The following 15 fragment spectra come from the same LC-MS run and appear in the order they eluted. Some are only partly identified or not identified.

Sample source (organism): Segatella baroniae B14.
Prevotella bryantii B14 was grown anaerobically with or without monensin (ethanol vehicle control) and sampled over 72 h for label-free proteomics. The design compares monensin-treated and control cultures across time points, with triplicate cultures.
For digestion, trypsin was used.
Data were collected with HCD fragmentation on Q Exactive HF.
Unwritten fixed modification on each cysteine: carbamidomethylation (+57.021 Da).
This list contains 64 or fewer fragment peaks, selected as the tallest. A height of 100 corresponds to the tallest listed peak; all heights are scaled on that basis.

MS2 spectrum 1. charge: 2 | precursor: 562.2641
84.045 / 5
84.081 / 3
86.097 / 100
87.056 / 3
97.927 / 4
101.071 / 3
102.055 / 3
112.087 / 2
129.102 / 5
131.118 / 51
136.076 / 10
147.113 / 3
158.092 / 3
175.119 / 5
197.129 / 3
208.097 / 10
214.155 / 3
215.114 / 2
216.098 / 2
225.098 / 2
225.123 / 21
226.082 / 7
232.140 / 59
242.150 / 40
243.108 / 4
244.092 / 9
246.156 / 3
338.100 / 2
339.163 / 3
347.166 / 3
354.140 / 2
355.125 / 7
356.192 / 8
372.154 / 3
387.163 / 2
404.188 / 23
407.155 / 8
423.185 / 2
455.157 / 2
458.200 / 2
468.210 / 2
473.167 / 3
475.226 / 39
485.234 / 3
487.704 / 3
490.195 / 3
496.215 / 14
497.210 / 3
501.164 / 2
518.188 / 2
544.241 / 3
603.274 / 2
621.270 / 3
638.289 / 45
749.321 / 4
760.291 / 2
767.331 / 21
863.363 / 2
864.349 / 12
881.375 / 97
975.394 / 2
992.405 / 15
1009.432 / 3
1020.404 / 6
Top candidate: LQNEYAGDGR as its M+1 isotope (prob. 0.99)
Mods: none; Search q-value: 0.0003; Protein: Acetyl-CoA carboxylase, biotin carboxylase subunit (PBR_0213, D8DV50); Position in protein: 576-585; Observed mass: 1122.514 Da (M+1 peak)
Annotation: 84.045 E-H2O immonium | 86.097 L/I immonium | 87.056 N immonium | 101.071 Q immonium | 102.055 E immonium | 112.087 R-NH3 immonium | 136.076 Y immonium | 158.092 y1-NH3 | 175.119 y1 | 214.155 a2 | 215.114 y2-NH3 | 216.098 int. NE-CO | 225.123 b2-NH3 | 226.082 int. NE-H2O | 232.140 y2 | 242.150 b2 | 243.108 int. QN | 244.092 int. NE | 339.163 b3-NH3 | 347.166 y3 | 354.140 int. QNE-H2O | 356.192 b3 | 372.154 int. QNE | 387.163 y4-NH3 | 404.188 y4 | 407.155 int. NEY | 458.200 y5-NH3 | 468.210 b4-NH3 | 475.226 y5 | 485.234 b4 | 496.215 y9-H2O(2+) | 638.289 y6 | 749.321 y7-H2O | 767.331 y7 | 863.363 y8-H2O | 864.349 y8-NH3 | 881.375 y8 | 992.405 y9-NH3 | 1009.432 y9

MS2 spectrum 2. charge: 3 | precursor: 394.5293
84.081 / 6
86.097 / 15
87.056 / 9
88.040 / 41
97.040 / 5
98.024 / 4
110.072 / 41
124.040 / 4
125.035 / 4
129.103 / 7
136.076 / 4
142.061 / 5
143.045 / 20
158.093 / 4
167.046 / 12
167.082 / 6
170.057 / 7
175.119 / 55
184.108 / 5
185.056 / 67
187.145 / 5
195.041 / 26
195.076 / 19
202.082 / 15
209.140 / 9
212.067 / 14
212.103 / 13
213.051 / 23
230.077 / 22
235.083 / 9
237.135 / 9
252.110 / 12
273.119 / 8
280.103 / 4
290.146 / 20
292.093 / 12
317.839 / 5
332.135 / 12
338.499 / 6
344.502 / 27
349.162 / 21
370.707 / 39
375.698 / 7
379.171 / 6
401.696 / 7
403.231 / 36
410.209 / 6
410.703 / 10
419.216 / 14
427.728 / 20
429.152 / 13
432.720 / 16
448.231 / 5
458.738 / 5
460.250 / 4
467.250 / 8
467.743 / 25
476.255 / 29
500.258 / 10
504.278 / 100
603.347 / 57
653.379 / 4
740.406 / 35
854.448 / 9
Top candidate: DNPNHVTIDR as its M+1 isotope (prob. 0.99)
Mods: none; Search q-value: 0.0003; Protein: Beta sliding clamp (dnaN, D8DYV6); Position in protein: 253-262; Observed mass: 1180.566 Da (M+1 peak)
Annotation: 86.097 L/I immonium | 87.056 N immonium | 88.040 a1 | 110.072 H immonium | 158.093 y1-NH3 | 175.119 y1 | 184.108 int. NP-CO | 202.082 a2 | 209.140 int. HV-CO | 212.067 b2-H2O | 212.103 int. NP | 213.051 b2-NH3 | 230.077 b2 | 237.135 int. HV | 252.110 int. NH | 273.119 y2-NH3 | 290.146 y2 | 317.839 y8(3+) | 349.162 int. PNH | 370.707 y6(2+) | 403.231 y3 | 419.216 y7-NH3(2+) | 427.728 y7(2+) | 448.231 int. PNHV | 467.250 y8-H2O(2+) | 467.743 y8-NH3(2+) | 476.255 y8(2+) | 504.278 y4 | 603.347 y5 | 740.406 y6 | 854.448 y7

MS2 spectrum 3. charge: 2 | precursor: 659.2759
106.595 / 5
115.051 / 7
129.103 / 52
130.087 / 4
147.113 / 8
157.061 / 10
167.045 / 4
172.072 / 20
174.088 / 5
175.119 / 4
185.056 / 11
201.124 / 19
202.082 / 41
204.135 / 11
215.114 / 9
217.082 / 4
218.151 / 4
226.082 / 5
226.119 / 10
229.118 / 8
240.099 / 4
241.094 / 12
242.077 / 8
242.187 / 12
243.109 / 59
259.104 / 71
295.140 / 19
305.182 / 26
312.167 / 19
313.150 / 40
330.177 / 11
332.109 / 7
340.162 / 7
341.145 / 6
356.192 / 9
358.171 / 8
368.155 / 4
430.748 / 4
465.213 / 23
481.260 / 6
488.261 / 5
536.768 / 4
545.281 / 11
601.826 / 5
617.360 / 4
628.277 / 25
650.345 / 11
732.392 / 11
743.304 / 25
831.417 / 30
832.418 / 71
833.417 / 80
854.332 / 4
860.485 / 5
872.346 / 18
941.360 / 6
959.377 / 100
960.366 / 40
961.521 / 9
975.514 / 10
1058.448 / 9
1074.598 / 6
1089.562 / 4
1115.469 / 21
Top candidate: SNGVSEDYCTGK as its M+1 isotope (prob. 0.99)
Mods: only the fixed ones; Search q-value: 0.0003; Protein: Uronate isomerase (uxaC, D8DWI0); Position in protein: 67-78; Observed mass: 1316.537 Da (M+1 peak)
Annotation: 129.103 y1-H2O | 130.087 y1-NH3 | 147.113 y1 | 172.072 int. NG | 174.088 a2 | 185.056 b2-NH3 | 202.082 b2 | 204.135 y2 | 217.082 int. SE | 241.094 b3-H2O | 242.077 b3-NH3 | 259.104 b3 | 305.182 y3 | 330.177 a4 | 332.109 int. SED | 340.162 b4-H2O | 341.145 b4-NH3 | 358.171 b4 | 465.213 y4 | 628.277 y5 | 743.304 y6 | 854.332 y7-H2O | 872.346 y7 | 941.360 y8-H2O | 959.377 y8 | 1058.448 y9 | 1115.469 y10

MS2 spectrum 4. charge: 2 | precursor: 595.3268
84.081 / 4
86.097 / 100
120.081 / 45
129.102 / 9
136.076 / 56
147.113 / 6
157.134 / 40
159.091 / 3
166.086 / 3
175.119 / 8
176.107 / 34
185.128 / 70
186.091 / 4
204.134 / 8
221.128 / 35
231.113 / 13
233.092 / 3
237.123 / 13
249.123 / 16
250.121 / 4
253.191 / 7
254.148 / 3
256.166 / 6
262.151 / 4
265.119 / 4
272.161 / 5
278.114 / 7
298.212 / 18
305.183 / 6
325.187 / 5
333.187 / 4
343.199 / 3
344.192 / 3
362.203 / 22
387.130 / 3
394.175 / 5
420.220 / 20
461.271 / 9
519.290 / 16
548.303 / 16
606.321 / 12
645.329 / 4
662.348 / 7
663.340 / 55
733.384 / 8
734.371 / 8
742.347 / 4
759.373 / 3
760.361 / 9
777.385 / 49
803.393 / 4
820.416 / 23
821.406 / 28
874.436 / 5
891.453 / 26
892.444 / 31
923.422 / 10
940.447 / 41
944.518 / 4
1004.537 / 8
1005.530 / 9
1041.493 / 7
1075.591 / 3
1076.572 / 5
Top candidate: IAIASAN(deam)SVGTGK (prob. 0.85) / IAIASANSVGTGK as its M+1 isotope (prob. 0.05)
Mods: deamidation on N7; Mass error: +3.4 ppm; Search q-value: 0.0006; Protein: Beta-galactosidase (PBR_1723, D8DW02); Position in protein: 755-767; Observed mass: 1188.639 Da
Annotation (best match): 84.081 K-NH3 immonium | 86.097 L/I immonium | 129.102 y1-H2O | 147.113 y1 | 157.134 a2 | 185.128 b2 | 204.134 y2 | 254.148 int. IAS-H2O | 256.166 int. AIA | 272.161 int. IAS | 298.212 b3 | 305.183 y3 | 343.199 int. AIAS | 344.192 y4-H2O | 362.203 y4 | 461.271 y5 | 548.303 y6 | 645.329 y7-H2O | 663.340 y7 | 734.371 y8 | 803.393 y9-H2O | 821.406 y9 | 874.436 y10-H2O | 892.444 y10 | 1005.530 y11 | 1076.572 y12

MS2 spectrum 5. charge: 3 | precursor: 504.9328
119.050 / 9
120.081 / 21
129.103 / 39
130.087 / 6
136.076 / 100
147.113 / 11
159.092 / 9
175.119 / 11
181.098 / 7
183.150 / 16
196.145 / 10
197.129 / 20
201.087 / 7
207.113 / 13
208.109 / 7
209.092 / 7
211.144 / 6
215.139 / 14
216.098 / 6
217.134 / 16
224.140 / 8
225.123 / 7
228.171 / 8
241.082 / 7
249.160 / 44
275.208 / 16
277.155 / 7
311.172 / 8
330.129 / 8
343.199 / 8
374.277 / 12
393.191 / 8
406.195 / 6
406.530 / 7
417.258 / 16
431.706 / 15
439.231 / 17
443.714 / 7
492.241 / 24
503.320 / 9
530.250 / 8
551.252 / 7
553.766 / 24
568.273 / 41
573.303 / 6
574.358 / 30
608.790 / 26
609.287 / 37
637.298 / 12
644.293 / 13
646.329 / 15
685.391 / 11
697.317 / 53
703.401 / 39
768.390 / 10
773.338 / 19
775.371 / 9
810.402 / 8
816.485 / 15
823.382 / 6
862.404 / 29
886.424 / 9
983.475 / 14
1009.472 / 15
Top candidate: QLSQE(-h2o)EIEAEVKK (prob. 0.35) / QLS(-h2o)QEEIEAEVKK (prob. 0.25) / QLSQEE(-h2o)IEAEVKK (prob. 0.25)
Protein: YqeY family protein (PBR_2748, D8DZ35); Position in protein: 95-107; Observed mass: 1511.777 Da
Annotation (best match): 129.103 y1-H2O | 130.087 y1-NH3 | 147.113 y1 | 224.140 b2-H2O | 225.123 b2-NH3 | 275.208 y2 | 311.172 b3-H2O | 330.129 int. EAE | 343.199 y6-H2O(2+) | 374.277 y3 | 439.231 b4-H2O | 503.320 y4 | 551.252 b5-NH3 | 568.273 b5 | 574.358 y5 | 685.391 y6-H2O | 697.317 b6 | 703.401 y6 | 810.402 b7 | 816.485 y7

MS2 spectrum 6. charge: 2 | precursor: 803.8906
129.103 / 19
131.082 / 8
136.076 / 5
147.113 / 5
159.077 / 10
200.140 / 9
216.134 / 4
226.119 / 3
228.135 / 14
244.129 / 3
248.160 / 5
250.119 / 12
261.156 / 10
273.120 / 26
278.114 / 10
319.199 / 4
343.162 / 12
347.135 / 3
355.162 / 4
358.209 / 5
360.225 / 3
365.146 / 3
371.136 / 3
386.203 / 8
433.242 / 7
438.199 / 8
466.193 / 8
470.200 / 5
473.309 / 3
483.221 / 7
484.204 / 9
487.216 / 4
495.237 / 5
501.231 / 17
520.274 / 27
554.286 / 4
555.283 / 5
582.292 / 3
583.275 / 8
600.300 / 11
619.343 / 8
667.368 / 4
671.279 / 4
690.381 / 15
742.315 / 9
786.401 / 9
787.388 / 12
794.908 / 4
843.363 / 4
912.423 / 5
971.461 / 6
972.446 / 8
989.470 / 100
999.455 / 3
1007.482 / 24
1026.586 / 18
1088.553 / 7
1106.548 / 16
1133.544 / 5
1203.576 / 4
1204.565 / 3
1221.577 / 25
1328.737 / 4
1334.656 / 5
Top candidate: SANLDVW(ox)DAVSNATK (prob. 0.75)
Observed mass: 1605.767 Da
Annotation: 129.103 y1-H2O | 131.082 a2 | 147.113 y1 | 159.077 b2 | 200.140 int. NL-CO | 228.135 int. NL | 248.160 y2 | 273.120 b3 | 319.199 y3 | 343.162 int. NLD | 358.209 a4 | 386.203 b4 | 433.242 y4 | 483.221 b5-H2O | 484.204 b5-NH3 | 495.237 y9-H2O(2+) | 501.231 b5 | 520.274 y5 | 582.292 b6-H2O | 583.275 b6-NH3 | 600.300 b6 | 619.343 y6 | 690.381 y7 | 989.470 y9-H2O | 1007.482 y9 | 1106.548 y10 | 1203.576 y11-H2O | 1221.577 y11 | 1334.656 y12

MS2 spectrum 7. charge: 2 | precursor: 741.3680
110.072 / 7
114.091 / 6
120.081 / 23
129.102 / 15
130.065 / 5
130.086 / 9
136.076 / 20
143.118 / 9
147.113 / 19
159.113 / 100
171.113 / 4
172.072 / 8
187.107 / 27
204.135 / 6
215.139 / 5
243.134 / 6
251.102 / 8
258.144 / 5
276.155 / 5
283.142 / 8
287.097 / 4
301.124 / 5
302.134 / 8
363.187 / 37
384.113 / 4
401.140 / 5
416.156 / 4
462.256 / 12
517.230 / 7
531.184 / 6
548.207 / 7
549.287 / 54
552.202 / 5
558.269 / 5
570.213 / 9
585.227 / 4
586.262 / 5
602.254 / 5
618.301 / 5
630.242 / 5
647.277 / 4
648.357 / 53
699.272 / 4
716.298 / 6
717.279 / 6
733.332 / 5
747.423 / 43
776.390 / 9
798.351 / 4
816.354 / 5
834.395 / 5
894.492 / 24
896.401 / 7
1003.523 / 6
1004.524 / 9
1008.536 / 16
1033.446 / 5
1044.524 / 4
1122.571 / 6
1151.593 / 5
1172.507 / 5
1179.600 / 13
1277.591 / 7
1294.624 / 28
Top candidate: SVDGNNFVVSVSEK as its M+1 isotope (prob. 0.99)
Mods: none; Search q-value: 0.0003; Protein: Ribosome maturation factor RimP (rimP, D8DXI1); Position in protein: 109-122; Observed mass: 1480.721 Da (M+1 peak)
Annotation: 120.081 F immonium | 129.102 y1-H2O | 130.086 y1-NH3 | 147.113 y1 | 159.113 a2 | 172.072 int. GN | 187.107 b2 | 258.144 y2-H2O | 276.155 y2 | 287.097 int. DGN | 302.134 b3 | 363.187 y3 | 401.140 int. DGNN | 462.256 y4 | 549.287 y5 | 570.213 b6-NH3 | 648.357 y6 | 716.298 b7-H2O | 717.279 b7-NH3 | 747.423 y7 | 816.354 b8-NH3 | 894.492 y8 | 1008.536 y9 | 1122.571 y10 | 1179.600 y11 | 1277.591 y12-NH3 | 1294.624 y12

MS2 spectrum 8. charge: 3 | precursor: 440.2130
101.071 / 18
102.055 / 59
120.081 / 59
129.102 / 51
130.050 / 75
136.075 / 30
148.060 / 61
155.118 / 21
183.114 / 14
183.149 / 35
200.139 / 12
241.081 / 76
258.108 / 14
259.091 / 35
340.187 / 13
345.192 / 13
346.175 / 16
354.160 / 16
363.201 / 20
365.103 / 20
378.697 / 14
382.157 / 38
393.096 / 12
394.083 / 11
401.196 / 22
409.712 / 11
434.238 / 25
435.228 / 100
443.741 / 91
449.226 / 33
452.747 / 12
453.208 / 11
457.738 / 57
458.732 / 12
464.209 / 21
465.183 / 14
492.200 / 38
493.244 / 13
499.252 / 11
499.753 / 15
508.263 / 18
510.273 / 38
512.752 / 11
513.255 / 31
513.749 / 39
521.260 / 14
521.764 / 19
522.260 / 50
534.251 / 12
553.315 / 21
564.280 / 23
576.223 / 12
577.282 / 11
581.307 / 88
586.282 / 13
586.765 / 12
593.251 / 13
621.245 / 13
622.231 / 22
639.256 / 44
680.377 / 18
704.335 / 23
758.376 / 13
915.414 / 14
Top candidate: not identified
Observed mass: 1317.617 Da

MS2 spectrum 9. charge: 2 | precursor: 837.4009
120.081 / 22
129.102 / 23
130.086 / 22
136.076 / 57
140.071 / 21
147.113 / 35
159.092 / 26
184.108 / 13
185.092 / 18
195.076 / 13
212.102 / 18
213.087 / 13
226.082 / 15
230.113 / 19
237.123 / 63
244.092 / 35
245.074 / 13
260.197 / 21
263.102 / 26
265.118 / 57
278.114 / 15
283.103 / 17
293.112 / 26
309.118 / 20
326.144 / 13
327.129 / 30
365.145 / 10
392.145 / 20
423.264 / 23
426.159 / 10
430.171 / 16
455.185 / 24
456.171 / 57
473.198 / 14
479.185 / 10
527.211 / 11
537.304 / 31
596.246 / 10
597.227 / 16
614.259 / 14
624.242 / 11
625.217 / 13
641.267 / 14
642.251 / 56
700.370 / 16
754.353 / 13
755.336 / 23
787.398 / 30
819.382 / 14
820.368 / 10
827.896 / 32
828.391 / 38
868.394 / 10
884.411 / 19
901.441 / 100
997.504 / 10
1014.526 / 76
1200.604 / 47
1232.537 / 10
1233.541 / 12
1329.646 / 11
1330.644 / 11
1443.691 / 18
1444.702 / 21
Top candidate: QTNEWINSYNYIK as its M+1 isotope (prob. 0.99)
Mods: none; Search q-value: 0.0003; Protein: 3-deoxy-manno-octulosonate cytidylyltransferase (kdsB, D8DYX7); Position in protein: 165-177; Observed mass: 1672.787 Da (M+1 peak)
Annotation: 129.102 y1-H2O | 130.086 y1-NH3 | 136.076 Y immonium | 147.113 y1 | 159.092 W immonium | 212.102 b2-H2O | 213.087 b2-NH3 | 226.082 int. NE-H2O | 230.113 b2 | 244.092 int. NE | 260.197 y2 | 278.114 int. YN | 326.144 b3-H2O | 327.129 b3-NH3 | 365.145 int. NSY | 423.264 y3 | 430.171 int. NEW | 455.185 b4-H2O | 456.171 b4-NH3 | 473.198 b4 | 479.185 int. NSYN | 537.304 y4 | 641.267 b5-H2O | 642.251 b5-NH3 | 700.370 y5 | 754.353 b6-H2O | 755.336 b6-NH3 | 787.398 y6 | 827.896 precursor-H2O(2+) | 828.391 precursor-NH3(2+) | 868.394 b7-H2O | 884.411 y7-NH3 | 901.441 y7 | 997.504 y8-NH3 | 1014.526 y8 | 1200.604 y9 | 1232.537 b10-H2O | 1233.541 b10-H2O+i | 1329.646 y10 | 1330.644 y10+i | 1443.691 y11 | 1444.702 y11+i

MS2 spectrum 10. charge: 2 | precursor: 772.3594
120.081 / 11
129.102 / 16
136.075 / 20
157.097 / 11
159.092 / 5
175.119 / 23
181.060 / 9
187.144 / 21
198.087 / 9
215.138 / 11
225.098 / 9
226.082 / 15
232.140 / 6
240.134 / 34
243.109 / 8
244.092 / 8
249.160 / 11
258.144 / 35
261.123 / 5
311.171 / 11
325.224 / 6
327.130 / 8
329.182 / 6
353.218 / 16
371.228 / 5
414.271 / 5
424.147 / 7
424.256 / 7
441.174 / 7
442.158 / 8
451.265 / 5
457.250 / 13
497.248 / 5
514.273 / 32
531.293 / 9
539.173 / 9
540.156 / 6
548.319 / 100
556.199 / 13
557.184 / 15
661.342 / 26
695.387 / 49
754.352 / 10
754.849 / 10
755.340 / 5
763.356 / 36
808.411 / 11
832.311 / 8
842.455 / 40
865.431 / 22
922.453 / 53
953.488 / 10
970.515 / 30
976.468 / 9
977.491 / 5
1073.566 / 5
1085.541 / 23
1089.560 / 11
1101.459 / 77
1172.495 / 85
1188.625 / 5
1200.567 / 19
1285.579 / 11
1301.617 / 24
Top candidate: QNTDDQFFPYIR (prob. 0.99)
Mods: none; Mass error: -3.9 ppm; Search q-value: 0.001; Protein: Beta-galactosidase (PBR_1723, D8DW02); Position in protein: 946-957; Observed mass: 1542.704 Da
Annotation: 120.081 F immonium | 136.075 Y immonium | 175.119 y1 | 225.098 b2-H2O | 226.082 b2-NH3 | 243.109 b2 | 244.092 int. DQ | 261.123 int. PY | 327.130 b3-NH3 | 441.174 b4-H2O | 442.158 b4-NH3 | 451.265 y3 | 531.293 y4-NH3 | 548.319 y4 | 556.199 b5-H2O | 557.184 b5-NH3 | 695.387 y5 | 763.356 precursor-H2O(2+) | 832.311 b7-NH3 | 842.455 y6 | 953.488 y7-NH3 | 970.515 y7 | 1085.541 y8 | 1200.567 y9 | 1301.617 y10

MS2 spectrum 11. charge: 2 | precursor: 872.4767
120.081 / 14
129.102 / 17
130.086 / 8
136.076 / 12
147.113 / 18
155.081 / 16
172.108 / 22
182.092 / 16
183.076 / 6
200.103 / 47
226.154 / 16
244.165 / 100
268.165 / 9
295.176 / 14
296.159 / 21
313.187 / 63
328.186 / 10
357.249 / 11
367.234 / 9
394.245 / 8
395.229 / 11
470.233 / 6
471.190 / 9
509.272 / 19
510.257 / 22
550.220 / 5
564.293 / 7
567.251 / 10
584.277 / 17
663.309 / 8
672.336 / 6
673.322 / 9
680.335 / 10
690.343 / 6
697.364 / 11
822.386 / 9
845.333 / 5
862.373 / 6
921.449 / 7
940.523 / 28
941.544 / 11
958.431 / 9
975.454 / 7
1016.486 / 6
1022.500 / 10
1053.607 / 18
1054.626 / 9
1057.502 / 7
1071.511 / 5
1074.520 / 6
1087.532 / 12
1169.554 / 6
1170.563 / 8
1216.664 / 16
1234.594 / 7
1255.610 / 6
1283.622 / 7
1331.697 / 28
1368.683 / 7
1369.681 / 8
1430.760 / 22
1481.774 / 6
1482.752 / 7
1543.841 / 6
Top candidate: QAIVDYINNNQLIPK as its M+1 isotope (prob. 0.99)
Mods: none; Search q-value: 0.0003; Protein: Metallo-beta-lactamase family protein (PBR_2630, D8DYY5); Position in protein: 40-54; Observed mass: 1742.939 Da (M+1 peak)
Annotation: 129.102 y1-H2O | 130.086 y1-NH3 | 136.076 Y immonium | 147.113 y1 | 172.108 a2 | 182.092 b2-H2O | 183.076 b2-NH3 | 200.103 b2 | 226.154 y2-H2O | 244.165 y2 | 295.176 b3-H2O | 296.159 b3-NH3 | 313.187 b3 | 328.186 int. IVD | 357.249 y3 | 394.245 b4-H2O | 395.229 b4-NH3 | 470.233 int. NNQL | 471.190 int. NNNQ | 509.272 b5-H2O | 510.257 b5-NH3 | 672.336 b6-H2O | 673.322 b6-NH3 | 690.343 b6 | 940.523 y8 | 1053.607 y9 | 1216.664 y10 | 1255.610 b11-H2O | 1331.697 y11 | 1368.683 b12-H2O | 1369.681 b12-NH3 | 1430.760 y12 | 1481.774 b13-H2O | 1482.752 b13-NH3 | 1543.841 y13

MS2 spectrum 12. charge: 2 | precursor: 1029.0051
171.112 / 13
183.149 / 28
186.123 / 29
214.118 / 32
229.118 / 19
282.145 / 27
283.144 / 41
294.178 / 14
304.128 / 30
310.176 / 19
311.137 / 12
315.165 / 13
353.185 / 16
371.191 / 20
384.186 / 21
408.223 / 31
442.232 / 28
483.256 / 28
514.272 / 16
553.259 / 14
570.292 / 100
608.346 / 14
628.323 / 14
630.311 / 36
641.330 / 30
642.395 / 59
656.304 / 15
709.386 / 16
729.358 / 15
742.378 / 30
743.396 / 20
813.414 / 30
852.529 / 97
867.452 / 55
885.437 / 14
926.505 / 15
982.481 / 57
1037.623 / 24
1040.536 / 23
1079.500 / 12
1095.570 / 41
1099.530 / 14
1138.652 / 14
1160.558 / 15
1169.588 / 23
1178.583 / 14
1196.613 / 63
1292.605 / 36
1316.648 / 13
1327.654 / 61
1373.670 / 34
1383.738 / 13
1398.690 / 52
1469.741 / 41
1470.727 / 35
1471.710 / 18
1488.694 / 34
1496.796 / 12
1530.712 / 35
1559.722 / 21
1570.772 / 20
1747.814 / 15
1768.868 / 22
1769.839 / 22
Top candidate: WTPTTAAMTLDGTTTVNFK as its M+1 isotope (prob. 0.99)
Mods: none; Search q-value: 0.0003; Protein: Uncharacterized protein (PBR_0282, D8DV03); Position in protein: 332-350; Observed mass: 2055.996 Da (M+1 peak)
Annotation: 294.178 y2 | 315.165 int. TVN | 371.191 int. PTTA | 408.223 y3 | 442.232 int. PTTAA | 608.346 y5 | 709.386 y6 | 729.358 b7 | 867.452 y8 | 982.481 y9 | 1095.570 y10 | 1196.613 y11 | 1327.654 y12 | 1398.690 y13 | 1469.741 y14 | 1570.772 y15 | 1768.868 y17

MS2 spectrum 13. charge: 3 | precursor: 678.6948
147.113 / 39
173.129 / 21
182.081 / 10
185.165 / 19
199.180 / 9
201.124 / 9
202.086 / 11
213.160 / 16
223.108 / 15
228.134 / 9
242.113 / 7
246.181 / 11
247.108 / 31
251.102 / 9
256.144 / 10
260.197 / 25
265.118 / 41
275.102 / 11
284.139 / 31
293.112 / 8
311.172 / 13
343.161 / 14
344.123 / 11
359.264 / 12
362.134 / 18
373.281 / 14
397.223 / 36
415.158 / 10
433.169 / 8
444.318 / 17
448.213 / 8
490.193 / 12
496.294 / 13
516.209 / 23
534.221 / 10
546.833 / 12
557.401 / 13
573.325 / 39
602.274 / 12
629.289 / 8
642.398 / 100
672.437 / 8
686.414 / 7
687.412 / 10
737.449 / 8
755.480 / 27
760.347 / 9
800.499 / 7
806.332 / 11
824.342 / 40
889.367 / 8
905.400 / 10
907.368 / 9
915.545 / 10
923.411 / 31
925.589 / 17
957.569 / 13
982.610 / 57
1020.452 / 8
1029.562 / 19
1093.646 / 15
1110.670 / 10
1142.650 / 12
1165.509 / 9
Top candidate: YSDDKGSAVQGGLLPWIVK as its M+1 isotope (prob. 0.99)
Mods: none; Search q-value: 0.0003; Protein: Ppic-type ppiase domain protein (PBR_2816, D8DZV5); Position in protein: 173-191; Observed mass: 2033.063 Da (M+1 peak)
Annotation: 147.113 y1 | 223.108 a2 | 228.134 int. GGL | 246.181 y2 | 251.102 b2 | 359.264 y3 | 397.223 int. LPW | 496.294 int. PWIV | 642.398 y5 | 755.480 y6 | 806.332 b8-H2O | 824.342 b8 | 905.400 b9-H2O | 923.411 b9 | 925.589 y8 | 982.610 y9 | 1093.646 y10-NH3 | 1110.670 y10 | 1165.509 b12

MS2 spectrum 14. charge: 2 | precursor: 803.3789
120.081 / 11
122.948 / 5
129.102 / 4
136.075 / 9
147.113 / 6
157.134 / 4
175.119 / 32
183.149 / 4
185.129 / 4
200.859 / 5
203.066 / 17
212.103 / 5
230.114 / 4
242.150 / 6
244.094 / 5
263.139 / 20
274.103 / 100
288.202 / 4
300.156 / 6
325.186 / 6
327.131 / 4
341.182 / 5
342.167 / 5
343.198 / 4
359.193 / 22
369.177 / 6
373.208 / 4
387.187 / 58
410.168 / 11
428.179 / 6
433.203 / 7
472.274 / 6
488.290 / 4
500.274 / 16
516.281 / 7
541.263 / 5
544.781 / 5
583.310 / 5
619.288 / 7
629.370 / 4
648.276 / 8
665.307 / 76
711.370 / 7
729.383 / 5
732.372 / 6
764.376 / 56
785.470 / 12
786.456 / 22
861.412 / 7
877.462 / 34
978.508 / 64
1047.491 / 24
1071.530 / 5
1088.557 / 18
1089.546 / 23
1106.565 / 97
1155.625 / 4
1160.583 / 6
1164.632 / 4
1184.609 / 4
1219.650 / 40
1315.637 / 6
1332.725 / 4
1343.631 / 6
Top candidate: N(deam)GATTIWELWNGDK (prob. 0.90)
Mods: deamidation on N1; Mass error: -2.4 ppm; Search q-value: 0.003; Protein: alpha-L-rhamnosidase (PBR_1225, D8DV25); Position in protein: 779-792; Observed mass: 1604.743 Da
Annotation: 129.102 y1-H2O | 147.113 y1 | 244.094 b3 | 327.131 b4-H2O | 428.179 b5-H2O | 433.203 y4 | 541.263 b6-H2O | 619.288 y5 | 732.372 y6 | 861.412 y7 | 1047.491 y8 | 1160.583 y9

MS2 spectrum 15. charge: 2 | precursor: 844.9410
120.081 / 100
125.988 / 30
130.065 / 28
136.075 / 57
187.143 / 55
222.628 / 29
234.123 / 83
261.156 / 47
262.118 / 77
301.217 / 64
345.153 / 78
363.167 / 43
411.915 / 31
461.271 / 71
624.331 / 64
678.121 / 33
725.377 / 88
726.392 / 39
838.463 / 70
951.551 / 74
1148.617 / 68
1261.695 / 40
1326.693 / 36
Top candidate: NFTLNM(ox)LLTYSLGGK as its M+1 isotope (prob. 0.90) / NFTLN(deam)M(ox)LLTYSLGGK (prob. 0.05)
Mods: oxidation on M6; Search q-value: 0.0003; Protein: Putative RagA protein (PBR_0001, D8DXH1); Position in protein: 906-920; Observed mass: 1687.867 Da (M+1 peak)
Annotation (best match): 120.081 F immonium | 136.075 Y immonium | 234.123 a2 | 261.156 y3 | 262.118 b2 | 345.153 b3-H2O | 363.167 b3 | 461.271 y5 | 624.331 y6 | 725.377 y7 | 838.463 y8 | 951.551 y9